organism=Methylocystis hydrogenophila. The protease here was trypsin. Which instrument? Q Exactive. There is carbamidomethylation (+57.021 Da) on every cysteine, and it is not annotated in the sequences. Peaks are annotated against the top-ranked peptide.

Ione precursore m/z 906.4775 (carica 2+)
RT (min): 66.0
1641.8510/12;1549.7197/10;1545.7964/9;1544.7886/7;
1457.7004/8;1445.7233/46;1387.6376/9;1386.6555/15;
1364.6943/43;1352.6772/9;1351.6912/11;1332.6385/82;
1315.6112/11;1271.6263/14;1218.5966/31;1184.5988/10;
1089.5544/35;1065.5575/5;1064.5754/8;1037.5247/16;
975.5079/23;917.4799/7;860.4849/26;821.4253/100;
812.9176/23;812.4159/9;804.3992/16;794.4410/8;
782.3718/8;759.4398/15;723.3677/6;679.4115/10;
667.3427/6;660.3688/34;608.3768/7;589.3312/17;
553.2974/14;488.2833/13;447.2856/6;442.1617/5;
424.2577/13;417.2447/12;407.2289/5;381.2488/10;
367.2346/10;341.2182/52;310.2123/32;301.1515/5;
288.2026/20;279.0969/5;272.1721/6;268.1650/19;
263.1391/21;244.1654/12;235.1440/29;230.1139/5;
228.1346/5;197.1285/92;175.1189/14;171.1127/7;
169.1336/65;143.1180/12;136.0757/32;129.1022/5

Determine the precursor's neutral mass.
By the relation M = (m/z − 1.00728) × 2, M is 1810.940 Da.

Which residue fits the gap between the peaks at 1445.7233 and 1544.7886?
Subtraction gives 99.0653, which matches the residue mass of valine (V) (99.0684).

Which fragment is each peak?
| m/z | ion |
|---|---|
| 175.1189 | y1 +R |
| 288.2026 | y2 +I |
| 417.2447 | y3 +E |
| 488.2833 | y4 +A |
| 589.3312 | y5 +T |
| 660.3688 | y6 +A |
| 759.4398 | y7 +V |
| 860.4849 | y8 +T |
| 975.5079 | y9 +D |
| 1089.5544 | y10 +N |
| 1218.5966 | y11 +E |
| 1332.6385 | y12 +N |
| 1445.7233 | y13 +I |
| 723.3677 | y13^2 |
| 1544.7886 | y14 +V |
| 1641.8510 | y15 +P |
| 821.4253 | y15^2 |
| 171.1127 | b2 +AV |
| 268.1650 | b3 +P |
| 367.2346 | b4 +V |
| 1315.6112 | y12-17 |
| 812.4159 | y15-18^2 |
| 812.9176 | y15-17^2 |
| 143.1180 | a2 |
| 169.1336 | internal VP-28 |
| 197.1285 | internal VP |
| 228.1346 | internal IN |
| 310.2123 | internal PVI |
| 424.2577 | internal PVIN |
| 553.2974 | internal PVINE |
| 667.3427 | internal PVINEN |
| 1545.7964 | y14 isotope |

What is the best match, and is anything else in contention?
  AVPVINENDTVATAEIR [firm]